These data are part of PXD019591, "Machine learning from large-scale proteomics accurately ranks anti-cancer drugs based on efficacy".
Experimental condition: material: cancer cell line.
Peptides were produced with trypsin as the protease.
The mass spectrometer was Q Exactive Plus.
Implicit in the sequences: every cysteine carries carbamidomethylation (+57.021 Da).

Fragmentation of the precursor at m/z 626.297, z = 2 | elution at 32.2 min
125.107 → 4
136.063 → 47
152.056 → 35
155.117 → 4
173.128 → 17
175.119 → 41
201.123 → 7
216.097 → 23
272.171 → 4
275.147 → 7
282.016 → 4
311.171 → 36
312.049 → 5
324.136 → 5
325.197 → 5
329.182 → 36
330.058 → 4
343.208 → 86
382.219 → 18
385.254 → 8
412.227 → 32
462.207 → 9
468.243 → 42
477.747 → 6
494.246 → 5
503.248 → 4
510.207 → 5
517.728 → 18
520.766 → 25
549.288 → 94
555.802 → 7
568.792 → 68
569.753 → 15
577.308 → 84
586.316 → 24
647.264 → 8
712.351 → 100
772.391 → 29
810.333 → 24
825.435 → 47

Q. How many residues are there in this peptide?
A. Peptide length = 10 residues.

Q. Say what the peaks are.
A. 173.13: a2+, 175.12: y1+, 201.12: b2+, 216.10: internal-SQ, 275.15: y5-H3PO4++, 311.17: b3-H2O+, 324.14: y5++, 325.20: y3-H2O+, 329.18: b3+, 343.21: y3+, 412.23: y4-H3PO4+, 462.21: y7++, 510.21: y4+, 517.73: y8-NH3++, 520.77: y9-H3PO4++, 549.29: y5-H3PO4+, 569.75: y9++, 577.31: p-H3PO4++, 647.26: y5+, 712.35: y6-H3PO4+, 810.33: y6+, 825.44: y7-H3PO4+

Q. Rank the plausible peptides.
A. LSQLYHS[Phospho]PAR, 99%